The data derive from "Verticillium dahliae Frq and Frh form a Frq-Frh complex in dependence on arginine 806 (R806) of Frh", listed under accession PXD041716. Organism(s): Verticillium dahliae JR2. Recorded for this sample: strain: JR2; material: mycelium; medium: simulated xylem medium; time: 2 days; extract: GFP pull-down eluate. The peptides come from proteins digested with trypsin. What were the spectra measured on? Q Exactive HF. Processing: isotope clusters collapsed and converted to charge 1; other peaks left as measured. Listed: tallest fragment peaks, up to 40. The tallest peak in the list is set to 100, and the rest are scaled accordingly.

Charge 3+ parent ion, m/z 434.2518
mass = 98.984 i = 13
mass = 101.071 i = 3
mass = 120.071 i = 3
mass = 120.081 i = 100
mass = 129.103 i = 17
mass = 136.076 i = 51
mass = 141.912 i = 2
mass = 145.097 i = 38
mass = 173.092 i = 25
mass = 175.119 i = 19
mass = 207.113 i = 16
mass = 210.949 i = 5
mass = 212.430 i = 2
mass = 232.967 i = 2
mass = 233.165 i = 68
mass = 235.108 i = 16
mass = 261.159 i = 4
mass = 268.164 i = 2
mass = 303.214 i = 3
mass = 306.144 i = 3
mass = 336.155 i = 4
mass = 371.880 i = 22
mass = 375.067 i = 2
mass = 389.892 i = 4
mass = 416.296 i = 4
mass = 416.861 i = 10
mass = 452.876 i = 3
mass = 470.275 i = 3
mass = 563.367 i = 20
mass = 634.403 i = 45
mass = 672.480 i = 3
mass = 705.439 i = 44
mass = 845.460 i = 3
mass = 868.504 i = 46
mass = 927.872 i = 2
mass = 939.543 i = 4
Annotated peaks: 120.081 imm. F, 136.076 imm. Y, 145.097 int. TA-CO, 173.092 int. TA, 175.119 y1, 207.113 int. AY-CO, 233.165 a2, 235.108 int. AY, 261.159 b2, 303.214 y2, 306.144 int. AYA, 336.155 int. TAY, 416.296 y3, 470.275 y8²⁺, 563.367 y4, 634.403 y5, 705.439 y6, 868.504 y7, 939.543 y8
Match: FITAYAAFLKR (prob. 0.99)
Monoisotopic mass: 1299.7339 Da
Error: -0.3 ppm
Explained intensity: 84%
Backbone bonds with an ion: 9 of 10
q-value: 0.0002